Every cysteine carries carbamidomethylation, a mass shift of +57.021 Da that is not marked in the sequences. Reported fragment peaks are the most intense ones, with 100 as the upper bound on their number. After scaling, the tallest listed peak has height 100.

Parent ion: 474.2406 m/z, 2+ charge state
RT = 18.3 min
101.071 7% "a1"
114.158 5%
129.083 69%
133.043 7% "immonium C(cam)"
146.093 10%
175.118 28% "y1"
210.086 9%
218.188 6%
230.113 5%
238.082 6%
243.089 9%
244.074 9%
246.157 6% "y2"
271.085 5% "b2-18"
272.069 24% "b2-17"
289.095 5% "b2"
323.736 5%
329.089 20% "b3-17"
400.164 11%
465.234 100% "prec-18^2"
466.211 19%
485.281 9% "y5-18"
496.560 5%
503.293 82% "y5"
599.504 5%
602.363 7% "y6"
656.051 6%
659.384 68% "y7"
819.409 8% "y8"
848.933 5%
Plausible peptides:
1) QCGVGTVAR, 0.99
Mods: only the fixed ones
Molecular formula: C37H66N14O13S
Theoretical neutral mass: 946.4654 Da
Mass error: +1.3 ppm
Cleavages seen: 6 of 8
Species: Homo sapiens
Cleavage: one end was not made by the enzyme
Residues whose order the peaks leave open: G5-V7

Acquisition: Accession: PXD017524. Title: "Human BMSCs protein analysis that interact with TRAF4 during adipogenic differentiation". Sample species: Homo sapiens. Conditions of this sample: material: bone marrow mesenchymal stem cells; medium: adipogenic medium; treatment: TRAF4 co-immunoprecipitation; extract: TRAF4 pull-down, SDS-PAGE gel bands. Proteins were digested with trypsin. The spectra were recorded on Q Exactive.